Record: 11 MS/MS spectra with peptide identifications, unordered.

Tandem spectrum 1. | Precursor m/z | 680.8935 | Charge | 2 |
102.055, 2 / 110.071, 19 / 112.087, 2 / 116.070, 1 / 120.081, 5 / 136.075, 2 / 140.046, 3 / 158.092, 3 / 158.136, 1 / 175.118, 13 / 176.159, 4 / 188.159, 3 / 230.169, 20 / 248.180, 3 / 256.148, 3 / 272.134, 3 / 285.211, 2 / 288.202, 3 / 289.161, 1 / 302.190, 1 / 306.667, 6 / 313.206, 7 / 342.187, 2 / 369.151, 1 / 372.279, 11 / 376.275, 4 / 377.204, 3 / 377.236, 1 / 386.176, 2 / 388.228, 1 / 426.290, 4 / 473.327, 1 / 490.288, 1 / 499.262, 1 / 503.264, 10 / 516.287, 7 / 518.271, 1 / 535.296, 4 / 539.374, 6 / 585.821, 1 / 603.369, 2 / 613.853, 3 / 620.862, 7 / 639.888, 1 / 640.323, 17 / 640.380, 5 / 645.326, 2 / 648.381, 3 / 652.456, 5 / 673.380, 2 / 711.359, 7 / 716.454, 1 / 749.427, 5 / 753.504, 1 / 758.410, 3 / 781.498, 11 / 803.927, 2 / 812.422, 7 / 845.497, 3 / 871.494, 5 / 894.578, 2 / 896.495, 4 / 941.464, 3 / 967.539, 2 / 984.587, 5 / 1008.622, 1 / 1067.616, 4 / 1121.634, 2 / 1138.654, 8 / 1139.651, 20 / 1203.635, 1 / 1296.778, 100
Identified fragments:
102.06  imm E
112.09  imm R-NH3
158.09  y1-NH3+
175.12  y1+
230.17  cleaved tag
272.13  y2-NH3+
289.16  y2+
377.20  b1+
386.18  y3-NH3+
426.29  b2-CH4SO+
490.29  b2+
499.26  y4-NH3+
516.29  y4+
539.37  b3-CH4SO+
603.37  b3+
645.33  y5+
652.46  b4-CH4SO+
716.45  b4+
758.41  y6+
781.50  b5-CH4SO+
845.50  b5+
871.49  y7+
894.58  b6-CH4SO+
984.59  y8+
1008.62  b7-CH4SO+
Possible peptides: {"(tmt)-M(ox)ILLEINNR": "90%"}
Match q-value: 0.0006 | Neutral mass: 1359.772 Da | Order not fixed by the main ion series: I6-N7

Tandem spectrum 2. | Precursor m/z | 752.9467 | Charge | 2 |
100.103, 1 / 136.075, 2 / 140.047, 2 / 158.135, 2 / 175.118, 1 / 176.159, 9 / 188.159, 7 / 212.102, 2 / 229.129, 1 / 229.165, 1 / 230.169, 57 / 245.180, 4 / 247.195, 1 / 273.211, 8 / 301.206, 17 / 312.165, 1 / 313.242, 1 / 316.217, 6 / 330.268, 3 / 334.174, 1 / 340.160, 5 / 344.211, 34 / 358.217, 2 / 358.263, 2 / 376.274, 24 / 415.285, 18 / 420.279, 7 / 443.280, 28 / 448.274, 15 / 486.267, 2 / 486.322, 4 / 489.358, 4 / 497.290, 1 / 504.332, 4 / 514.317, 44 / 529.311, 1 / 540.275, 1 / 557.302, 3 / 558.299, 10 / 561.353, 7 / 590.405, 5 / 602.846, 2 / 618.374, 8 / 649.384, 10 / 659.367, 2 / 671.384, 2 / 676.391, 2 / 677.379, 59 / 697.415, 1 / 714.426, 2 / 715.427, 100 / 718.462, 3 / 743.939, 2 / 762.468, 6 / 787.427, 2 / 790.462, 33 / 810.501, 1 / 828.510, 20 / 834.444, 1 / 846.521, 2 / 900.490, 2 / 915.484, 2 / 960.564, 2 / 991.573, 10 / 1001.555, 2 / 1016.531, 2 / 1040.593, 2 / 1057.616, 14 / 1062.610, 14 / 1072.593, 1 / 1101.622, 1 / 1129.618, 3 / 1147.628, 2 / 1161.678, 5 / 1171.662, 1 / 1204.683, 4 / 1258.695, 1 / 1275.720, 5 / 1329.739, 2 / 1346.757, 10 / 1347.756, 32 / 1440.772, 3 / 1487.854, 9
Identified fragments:
136.08  imm Y
212.10  internal PGG
230.17  cleaved tag
316.22  a1+
334.17  internal VAY
340.16  internal PGGQ
344.21  b1+
358.22  y5++
358.26  y1-H2O+
376.27  y1+
415.29  a2+
443.28  b2+
486.32  a3+
497.29  b3-NH3+
504.33  y2+
514.32  b3+
561.35  y3+
618.37  y4+
649.38  a4+
659.37  b4-H2O+
677.38  b4+
715.43  y5+
743.94  p-H2O++
762.47  a5+
790.46  b5+
828.51  y6+
991.57  y7+
1001.56  b8+
1062.61  y8+
1101.62  a9+
1129.62  b9+
1161.68  y9+
Possible peptides: {"(tmt)-NVAYLPGGQK(tmt)": "99%"}
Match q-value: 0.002 | Neutral mass: 1503.879 Da | Order not fixed by the main ion series: none

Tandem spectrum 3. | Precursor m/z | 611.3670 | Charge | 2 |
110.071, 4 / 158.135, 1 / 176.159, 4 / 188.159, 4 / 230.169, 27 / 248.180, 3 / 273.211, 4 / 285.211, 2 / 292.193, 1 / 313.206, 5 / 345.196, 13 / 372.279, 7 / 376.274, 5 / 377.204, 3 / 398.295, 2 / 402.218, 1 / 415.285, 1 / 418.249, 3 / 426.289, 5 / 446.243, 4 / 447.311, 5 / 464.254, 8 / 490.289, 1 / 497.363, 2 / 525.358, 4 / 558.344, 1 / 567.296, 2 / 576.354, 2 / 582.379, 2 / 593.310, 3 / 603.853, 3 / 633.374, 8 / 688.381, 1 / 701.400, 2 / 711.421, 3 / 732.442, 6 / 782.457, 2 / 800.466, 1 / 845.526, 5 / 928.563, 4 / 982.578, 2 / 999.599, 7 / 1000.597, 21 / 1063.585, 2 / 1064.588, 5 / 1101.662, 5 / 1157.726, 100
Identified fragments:
230.17  cleaved tag
376.27  y1+
377.20  b1+
426.29  b2-CH4SO+
447.31  y2+
490.29  b2+
525.36  b3-CH4SO+
558.34  y3-H2O+
576.35  y3+
582.38  b4-CH4SO+
633.37  y4+
711.42  b5-CH4SO+
732.44  y5+
782.46  b6-CH4SO+
845.53  y6+
Possible peptides: {"(tmt)-M(ox)IVGEAK(tmt)": "90%"}
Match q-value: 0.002 | Neutral mass: 1220.719 Da | Order not fixed by the main ion series: none

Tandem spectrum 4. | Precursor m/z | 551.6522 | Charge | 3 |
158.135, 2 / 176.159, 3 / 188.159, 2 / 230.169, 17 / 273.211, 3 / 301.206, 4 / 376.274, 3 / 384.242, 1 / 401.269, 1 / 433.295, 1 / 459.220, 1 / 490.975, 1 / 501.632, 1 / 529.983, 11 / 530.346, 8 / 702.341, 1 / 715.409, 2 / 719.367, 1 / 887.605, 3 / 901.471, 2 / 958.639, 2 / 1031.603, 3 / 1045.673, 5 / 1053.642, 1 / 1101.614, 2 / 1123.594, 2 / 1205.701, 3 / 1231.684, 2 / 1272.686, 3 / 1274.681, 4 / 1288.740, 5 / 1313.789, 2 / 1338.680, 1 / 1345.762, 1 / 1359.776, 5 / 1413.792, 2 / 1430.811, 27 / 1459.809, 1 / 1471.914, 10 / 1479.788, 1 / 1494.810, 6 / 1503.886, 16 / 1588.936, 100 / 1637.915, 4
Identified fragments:
230.17  cleaved tag
273.21  a1+
301.21  b1+
376.27  y1+
384.24  b2-CH4SO+
433.30  y2+
530.35  y3+
702.34  b5-CH4SO+
887.61  y4+
958.64  y5+
1045.67  y6+
1123.59  b6+
1205.70  y7+
1288.74  y8-CH4SO+
Possible peptides: {"(tmt)-AM(ox)C(cam)SAK(tmt)PGK(tmt)": "90%"}
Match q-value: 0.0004 | Neutral mass: 1651.935 Da | Order not fixed by the main ion series: none

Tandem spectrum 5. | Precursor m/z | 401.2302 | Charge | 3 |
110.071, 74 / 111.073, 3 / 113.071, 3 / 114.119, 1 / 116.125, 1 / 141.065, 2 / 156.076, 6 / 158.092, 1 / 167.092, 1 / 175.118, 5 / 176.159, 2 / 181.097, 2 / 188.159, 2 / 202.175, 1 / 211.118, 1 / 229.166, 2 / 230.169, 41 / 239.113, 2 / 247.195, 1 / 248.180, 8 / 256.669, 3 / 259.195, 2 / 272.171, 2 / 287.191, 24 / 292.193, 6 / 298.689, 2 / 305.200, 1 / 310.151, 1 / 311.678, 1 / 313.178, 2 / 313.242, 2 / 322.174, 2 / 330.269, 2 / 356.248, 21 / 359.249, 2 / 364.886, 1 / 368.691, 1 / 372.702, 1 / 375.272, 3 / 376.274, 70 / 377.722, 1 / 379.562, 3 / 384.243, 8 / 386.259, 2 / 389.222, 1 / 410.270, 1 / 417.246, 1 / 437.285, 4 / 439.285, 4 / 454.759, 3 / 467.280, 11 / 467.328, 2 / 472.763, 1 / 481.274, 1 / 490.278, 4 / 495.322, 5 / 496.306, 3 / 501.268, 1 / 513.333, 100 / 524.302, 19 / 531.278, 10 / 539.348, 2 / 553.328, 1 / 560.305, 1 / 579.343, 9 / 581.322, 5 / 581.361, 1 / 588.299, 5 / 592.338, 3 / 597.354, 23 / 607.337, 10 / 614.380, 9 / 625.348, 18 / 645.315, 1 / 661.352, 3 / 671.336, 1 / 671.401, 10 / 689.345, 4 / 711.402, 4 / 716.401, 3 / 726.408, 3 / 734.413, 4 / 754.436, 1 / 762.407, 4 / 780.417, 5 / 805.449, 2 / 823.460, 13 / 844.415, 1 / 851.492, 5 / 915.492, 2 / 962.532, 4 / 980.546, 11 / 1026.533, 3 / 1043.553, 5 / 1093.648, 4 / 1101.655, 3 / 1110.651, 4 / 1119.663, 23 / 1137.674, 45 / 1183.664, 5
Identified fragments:
110.07  imm H
111.07  imm H isotope
211.12  internal TH-CO
230.17  cleaved tag
239.11  internal TH
259.20  a1+
287.19  b1+
298.69  y3-H2O++
356.25  a2+
359.25  y1-NH3+
376.27  y1+
384.24  b2+
467.28  b3-CH4SO+
495.32  y2-H2O+
496.31  y2-NH3+
513.33  y2+
524.30  b4-CH4SO+
531.28  b3+
560.31  a4+
588.30  b4+
597.35  y3-NH3+
614.38  y3+
625.35  b5-CH4SO+
661.35  a5+
671.34  b5-H2O+
671.40  y4+
689.35  b5+
754.44  y5-CH4SO+
762.41  b6-CH4SO+
851.49  y6-CH4SO+
915.49  y6+
Possible peptides: {"(tmt)-GPM(ox)GTHK(tmt)": "99%"}
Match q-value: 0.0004 | Neutral mass: 1200.669 Da | Order not fixed by the main ion series: none

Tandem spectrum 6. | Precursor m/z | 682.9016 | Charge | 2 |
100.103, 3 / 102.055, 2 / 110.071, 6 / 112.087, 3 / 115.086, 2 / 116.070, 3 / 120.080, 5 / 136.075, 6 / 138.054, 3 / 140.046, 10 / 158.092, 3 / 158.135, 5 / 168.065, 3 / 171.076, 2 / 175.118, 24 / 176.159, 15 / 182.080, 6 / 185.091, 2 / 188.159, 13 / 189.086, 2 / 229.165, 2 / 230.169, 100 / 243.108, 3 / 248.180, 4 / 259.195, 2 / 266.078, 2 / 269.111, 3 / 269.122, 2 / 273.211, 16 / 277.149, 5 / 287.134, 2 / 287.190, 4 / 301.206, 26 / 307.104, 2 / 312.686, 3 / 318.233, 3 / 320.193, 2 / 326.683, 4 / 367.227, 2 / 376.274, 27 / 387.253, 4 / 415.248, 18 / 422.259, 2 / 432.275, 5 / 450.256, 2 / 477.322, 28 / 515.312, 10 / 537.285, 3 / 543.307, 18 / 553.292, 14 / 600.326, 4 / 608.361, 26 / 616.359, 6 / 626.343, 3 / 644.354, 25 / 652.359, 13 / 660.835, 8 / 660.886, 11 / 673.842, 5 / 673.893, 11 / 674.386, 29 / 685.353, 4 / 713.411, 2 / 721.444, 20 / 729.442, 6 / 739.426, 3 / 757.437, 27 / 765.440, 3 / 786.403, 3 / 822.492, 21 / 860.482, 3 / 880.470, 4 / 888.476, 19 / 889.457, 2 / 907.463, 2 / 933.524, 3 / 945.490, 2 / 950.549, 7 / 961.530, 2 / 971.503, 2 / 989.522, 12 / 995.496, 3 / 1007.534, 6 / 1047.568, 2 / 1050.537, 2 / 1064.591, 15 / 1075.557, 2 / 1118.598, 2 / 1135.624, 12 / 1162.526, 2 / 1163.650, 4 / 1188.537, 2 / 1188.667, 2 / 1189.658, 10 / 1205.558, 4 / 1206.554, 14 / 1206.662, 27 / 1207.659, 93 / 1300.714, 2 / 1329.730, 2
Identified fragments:
230.17  cleaved tag
243.11  internal NQ
273.21  a1+
301.21  b1+
376.27  y1+
387.25  a2+
415.25  b2+
477.32  y2+
515.31  a3+
543.31  b3+
608.36  y3+
616.36  a4+
626.34  b4-H2O+
644.35  b4+
673.89  p-H2O++
674.39  p-NH3++
721.44  y4+
729.44  a5+
739.43  b5-H2O+
757.44  b5+
822.49  y5+
860.48  a6+
888.48  b6+
933.52  y6-NH3+
950.55  y6+
961.53  a7+
989.52  b7+
1047.57  y7-NH3+
1064.59  y7+
Possible peptides: {"(tmt)-ANQTLMTK(tmt)": "99%"}
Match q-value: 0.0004 | Neutral mass: 1363.789 Da | Order not fixed by the main ion series: none

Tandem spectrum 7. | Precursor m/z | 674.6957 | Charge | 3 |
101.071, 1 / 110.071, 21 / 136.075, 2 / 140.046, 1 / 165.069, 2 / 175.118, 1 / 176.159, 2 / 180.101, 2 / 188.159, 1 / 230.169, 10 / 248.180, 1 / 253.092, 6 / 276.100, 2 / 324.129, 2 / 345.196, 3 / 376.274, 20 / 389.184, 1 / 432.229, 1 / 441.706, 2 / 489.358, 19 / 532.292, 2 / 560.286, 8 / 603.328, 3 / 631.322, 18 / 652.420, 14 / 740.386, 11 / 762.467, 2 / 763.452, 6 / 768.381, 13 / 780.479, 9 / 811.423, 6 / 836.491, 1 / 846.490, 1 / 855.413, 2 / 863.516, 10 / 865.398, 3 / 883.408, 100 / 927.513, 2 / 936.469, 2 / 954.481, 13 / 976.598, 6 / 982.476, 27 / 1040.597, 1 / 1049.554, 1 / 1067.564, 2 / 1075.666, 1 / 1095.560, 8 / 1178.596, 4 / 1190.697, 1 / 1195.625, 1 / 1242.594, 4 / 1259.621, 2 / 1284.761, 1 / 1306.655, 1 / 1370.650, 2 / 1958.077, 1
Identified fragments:
101.07  imm Q
110.07  imm H
136.08  imm Y
230.17  cleaved tag
253.09  internal HD
276.10  internal M(ox)Q
324.13  internal AHD
345.20  b1+
376.27  y1+
389.18  internal LM(ox)Q
432.23  b2+
489.36  y2+
532.29  a3+
560.29  b3+
603.33  a4+
631.32  b4+
652.42  y3+
740.39  a5+
762.47  y4-H2O+
763.45  y4-NH3+
768.38  b5+
780.48  y4+
855.41  a6+
863.52  y5-CH4SO+
865.40  b6-H2O+
883.41  b6+
927.51  y5+
954.48  a7+
976.60  y6-CH4SO+
982.48  b7+
1040.60  y6+
1067.56  a8+
1075.67  y7-CH4SO+
1095.56  b8+
1178.60  b9-CH4SO+
1190.70  y8-CH4SO+
1242.59  b9+
1306.66  b10-CH4SO+
1370.65  b10+
Possible peptides: {"(tmt)-DSQAHDVLM(ox)QYLK(tmt)": "99%"}
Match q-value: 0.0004 | Neutral mass: 2021.065 Da | Order not fixed by the main ion series: none

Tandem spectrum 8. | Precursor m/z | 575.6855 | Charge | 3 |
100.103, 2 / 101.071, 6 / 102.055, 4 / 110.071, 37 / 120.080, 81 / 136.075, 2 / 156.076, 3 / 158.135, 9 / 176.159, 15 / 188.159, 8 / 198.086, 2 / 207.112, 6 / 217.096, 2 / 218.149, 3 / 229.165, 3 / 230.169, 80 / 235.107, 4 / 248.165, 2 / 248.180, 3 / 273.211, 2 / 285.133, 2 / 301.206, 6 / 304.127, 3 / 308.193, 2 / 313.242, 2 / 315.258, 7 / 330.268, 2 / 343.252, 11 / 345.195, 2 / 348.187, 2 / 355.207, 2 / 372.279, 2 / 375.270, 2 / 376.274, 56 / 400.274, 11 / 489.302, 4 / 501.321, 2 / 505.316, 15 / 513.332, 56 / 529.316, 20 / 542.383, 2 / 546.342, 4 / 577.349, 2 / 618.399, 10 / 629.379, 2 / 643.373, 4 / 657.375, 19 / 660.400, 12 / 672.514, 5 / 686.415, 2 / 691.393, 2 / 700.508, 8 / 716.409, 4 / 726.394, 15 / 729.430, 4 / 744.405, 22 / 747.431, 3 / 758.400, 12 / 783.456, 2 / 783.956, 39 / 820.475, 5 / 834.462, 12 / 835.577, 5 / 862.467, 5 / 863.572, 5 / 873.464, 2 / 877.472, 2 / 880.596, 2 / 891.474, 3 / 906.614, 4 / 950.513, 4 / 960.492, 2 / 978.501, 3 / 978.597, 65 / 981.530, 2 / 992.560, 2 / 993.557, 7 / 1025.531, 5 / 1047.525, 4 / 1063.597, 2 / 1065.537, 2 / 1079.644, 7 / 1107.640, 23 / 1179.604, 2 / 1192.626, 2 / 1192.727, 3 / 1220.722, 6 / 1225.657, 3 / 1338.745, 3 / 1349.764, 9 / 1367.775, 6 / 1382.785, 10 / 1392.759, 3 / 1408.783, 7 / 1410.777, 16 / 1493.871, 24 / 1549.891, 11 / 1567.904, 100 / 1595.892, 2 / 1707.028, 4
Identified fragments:
102.06  imm E
136.08  imm Y
230.17  cleaved tag
315.26  a1+
343.25  b1+
376.27  y1+
505.32  y2+
618.40  y3+
672.51  a2+
700.51  b2+
729.43  y4-H2O+
835.58  a3+
862.47  y5+
863.57  b3+
978.60  b4+
1025.53  y6+
1079.64  a5+
1107.64  b5+
1192.73  a6+
1220.72  b6+
1349.76  b7+
1382.79  y7+
Possible peptides: {"(tmt)-LK(tmt)YDEIEK(tmt)": "99%"}
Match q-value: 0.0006 | Neutral mass: 1724.035 Da | Order not fixed by the main ion series: none

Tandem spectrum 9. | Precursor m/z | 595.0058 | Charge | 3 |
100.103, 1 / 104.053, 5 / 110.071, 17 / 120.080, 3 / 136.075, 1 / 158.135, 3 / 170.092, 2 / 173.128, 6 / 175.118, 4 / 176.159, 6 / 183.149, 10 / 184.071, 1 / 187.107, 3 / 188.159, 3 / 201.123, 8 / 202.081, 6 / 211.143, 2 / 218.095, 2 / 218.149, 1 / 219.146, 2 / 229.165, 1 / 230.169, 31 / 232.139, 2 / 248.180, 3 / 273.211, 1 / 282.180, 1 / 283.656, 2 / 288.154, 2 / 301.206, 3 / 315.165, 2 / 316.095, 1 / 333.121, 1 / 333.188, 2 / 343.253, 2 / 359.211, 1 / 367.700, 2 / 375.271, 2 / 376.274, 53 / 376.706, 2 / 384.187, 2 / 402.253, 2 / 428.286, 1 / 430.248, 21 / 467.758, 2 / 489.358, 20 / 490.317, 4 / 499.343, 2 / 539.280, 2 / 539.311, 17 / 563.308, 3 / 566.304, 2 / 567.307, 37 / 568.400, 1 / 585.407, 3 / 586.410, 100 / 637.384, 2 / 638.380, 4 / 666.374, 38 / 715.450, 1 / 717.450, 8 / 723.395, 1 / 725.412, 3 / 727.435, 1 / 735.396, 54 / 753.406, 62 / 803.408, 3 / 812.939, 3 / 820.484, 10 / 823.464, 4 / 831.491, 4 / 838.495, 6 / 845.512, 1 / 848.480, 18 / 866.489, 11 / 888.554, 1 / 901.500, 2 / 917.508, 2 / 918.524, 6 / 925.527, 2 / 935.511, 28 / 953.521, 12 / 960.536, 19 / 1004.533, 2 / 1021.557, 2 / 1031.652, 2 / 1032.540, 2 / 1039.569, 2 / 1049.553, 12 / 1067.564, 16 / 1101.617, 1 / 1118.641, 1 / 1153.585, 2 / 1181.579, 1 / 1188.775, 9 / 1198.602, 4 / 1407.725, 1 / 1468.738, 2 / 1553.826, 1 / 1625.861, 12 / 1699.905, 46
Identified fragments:
120.08  imm F
230.17  cleaved tag
359.21  b1+
376.27  y1+
490.32  y2+
637.38  y3+
823.46  y4+
845.51  b3+
960.54  b4+
1407.73  b7+
Possible peptides: {"(tmt)-EK(tmt)EDWFNK(tmt)": "90%"}
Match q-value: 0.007 | Neutral mass: 1781.996 Da | Order not fixed by the main ion series: K2-E3

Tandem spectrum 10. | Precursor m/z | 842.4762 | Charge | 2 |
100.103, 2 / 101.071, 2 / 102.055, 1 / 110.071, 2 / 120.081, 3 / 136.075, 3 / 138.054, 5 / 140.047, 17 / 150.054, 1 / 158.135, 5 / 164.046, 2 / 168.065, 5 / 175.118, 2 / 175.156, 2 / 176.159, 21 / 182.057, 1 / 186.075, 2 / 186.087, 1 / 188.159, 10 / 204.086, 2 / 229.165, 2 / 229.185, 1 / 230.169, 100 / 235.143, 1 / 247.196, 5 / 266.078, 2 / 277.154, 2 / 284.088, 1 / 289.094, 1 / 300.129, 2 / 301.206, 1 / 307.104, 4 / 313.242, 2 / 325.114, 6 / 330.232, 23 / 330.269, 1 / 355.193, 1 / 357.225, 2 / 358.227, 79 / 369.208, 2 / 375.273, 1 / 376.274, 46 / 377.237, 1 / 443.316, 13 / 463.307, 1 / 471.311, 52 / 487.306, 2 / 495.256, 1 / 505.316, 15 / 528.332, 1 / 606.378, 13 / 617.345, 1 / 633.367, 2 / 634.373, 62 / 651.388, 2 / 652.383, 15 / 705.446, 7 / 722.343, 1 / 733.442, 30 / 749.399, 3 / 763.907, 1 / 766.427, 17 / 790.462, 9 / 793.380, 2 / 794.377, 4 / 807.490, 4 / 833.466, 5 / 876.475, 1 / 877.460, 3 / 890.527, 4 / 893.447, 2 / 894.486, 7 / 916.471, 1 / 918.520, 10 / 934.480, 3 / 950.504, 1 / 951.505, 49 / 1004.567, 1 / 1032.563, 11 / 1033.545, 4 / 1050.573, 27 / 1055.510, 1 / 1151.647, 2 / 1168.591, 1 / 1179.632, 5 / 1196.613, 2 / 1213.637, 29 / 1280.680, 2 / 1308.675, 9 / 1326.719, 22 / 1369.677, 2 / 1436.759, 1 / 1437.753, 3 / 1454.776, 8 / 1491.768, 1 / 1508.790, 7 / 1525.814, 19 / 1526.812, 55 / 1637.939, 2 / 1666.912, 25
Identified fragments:
101.07  imm Q
102.06  imm E
120.08  imm F
136.08  imm Y
186.09  internal GQ
230.17  cleaved tag
277.15  internal LY
300.13  internal GQN
330.23  a1+
358.23  b1+
376.27  y1+
443.32  a2+
471.31  b2+
487.31  y2-H2O+
505.32  y2+
606.38  a3+
617.35  b3-NH3+
634.37  b3+
652.38  y3+
705.45  a4+
733.44  b4+
749.40  y4-NH3+
766.43  y4+
790.46  b5+
833.47  p-H2O++
876.48  y5-H2O+
877.46  y5-NH3+
890.53  a6+
894.49  y5+
918.52  b6+
934.48  y6-NH3+
951.51  y6+
1004.57  a7+
1032.56  b7+
1033.55  y7-NH3+
1050.57  y7+
1179.63  b8+
1196.61  y8-NH3+
1213.64  y8+
1280.68  a9+
1308.68  b9+
1326.72  y9+
Possible peptides: {"(tmt)-QLYVGQNFEK(tmt)": "99%"}
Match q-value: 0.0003 | Neutral mass: 1682.938 Da | Order not fixed by the main ion series: none

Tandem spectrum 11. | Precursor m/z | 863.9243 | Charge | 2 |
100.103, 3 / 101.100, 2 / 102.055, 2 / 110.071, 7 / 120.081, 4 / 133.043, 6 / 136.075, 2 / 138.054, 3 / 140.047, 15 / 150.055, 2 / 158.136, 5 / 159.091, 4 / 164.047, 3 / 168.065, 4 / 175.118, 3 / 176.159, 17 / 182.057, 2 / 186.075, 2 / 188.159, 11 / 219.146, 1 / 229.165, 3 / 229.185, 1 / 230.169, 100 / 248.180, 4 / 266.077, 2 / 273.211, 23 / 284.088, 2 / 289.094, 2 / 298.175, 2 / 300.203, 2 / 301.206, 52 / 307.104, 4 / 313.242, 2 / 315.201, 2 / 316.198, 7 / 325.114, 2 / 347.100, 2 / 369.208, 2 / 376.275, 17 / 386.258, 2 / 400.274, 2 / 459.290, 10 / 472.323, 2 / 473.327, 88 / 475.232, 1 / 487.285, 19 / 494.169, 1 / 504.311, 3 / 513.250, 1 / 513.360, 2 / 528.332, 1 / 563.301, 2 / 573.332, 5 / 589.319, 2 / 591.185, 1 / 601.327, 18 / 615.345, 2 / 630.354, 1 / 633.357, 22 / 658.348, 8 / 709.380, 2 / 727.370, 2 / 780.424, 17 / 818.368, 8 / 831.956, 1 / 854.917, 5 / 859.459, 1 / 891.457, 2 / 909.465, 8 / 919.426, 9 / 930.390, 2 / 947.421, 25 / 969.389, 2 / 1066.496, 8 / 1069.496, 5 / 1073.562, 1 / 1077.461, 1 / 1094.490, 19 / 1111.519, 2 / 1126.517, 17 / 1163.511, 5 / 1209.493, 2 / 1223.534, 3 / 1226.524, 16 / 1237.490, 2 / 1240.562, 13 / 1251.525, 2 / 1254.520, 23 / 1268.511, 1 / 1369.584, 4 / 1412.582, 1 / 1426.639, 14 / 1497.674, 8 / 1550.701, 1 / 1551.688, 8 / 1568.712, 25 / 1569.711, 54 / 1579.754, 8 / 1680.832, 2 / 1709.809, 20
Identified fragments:
102.06  imm E
120.08  imm F
133.04  imm C(cam)
159.09  imm W
230.17  cleaved tag
273.21  a1+
301.21  b1+
347.10  internal GC(cam)E
376.28  y1+
459.29  a2+
473.33  y2+
487.29  b2+
494.17  internal GC(cam)EF
573.33  a3+
601.33  b3+
615.35  y3-H2O+
630.35  a4+
633.36  y3+
658.35  b4+
780.42  y4+
854.92  p-H2O++
891.46  y5-H2O+
909.47  y5+
919.43  a6+
930.39  b6-NH3+
947.42  b6+
1066.50  a7+
1069.50  y6+
1077.46  b7-NH3+
1094.49  b7+
1126.52  y7+
1223.53  y8-NH3+
1226.52  a8+
1237.49  b8-NH3+
1240.56  y8+
1254.52  b8+
1426.64  y9+
Possible peptides: {"(tmt)-AWNGC(cam)EFC(cam)PK(tmt)": "99%"}
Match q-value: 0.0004 | Neutral mass: 1725.834 Da | Order not fixed by the main ion series: none

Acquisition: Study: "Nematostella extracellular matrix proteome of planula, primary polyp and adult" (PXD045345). The sample was obtained from Nematostella vectensis. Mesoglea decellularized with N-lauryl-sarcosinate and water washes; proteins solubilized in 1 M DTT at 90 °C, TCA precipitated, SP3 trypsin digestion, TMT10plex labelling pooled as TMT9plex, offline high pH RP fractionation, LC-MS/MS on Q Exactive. The protease used was trypsin. Measurements were performed with Q Exactive as the instrument.